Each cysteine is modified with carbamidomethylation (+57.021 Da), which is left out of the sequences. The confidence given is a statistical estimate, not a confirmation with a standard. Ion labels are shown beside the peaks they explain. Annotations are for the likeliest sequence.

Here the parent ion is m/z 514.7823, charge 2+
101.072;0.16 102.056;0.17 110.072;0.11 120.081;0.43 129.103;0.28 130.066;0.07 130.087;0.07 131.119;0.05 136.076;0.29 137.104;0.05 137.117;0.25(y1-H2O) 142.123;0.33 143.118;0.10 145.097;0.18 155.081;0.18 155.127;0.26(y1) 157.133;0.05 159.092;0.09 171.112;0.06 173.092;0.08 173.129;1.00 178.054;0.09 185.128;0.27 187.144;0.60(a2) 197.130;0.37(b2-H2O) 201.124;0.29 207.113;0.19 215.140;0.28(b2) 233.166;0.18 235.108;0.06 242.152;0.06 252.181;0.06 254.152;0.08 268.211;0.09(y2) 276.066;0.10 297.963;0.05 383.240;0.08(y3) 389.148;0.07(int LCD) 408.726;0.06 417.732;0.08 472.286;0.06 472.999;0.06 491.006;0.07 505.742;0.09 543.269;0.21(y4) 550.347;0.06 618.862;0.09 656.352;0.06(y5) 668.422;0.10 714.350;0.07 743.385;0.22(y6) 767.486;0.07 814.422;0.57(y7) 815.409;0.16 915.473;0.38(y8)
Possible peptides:
1. ITASLCDLK(+8) (99%)
Modifications: a heavy SILAC label on K9; Chemical formula: C37[13C]6H77N9[15N]2O15S; Monoisotopic mass: 1027.5463 Da; Share of listed intensity explained: 36%; Backbone bonds with an ion: 8 of 8; Source protein: Hydroxymethylglutaryl-CoA synthase, cytoplasmic (HMGCS1, Q01581); Residues: 401-409

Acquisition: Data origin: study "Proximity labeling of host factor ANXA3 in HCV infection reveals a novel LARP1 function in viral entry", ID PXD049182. The proteins had been digested by trypsin. Acquired on Q Exactive with HCD.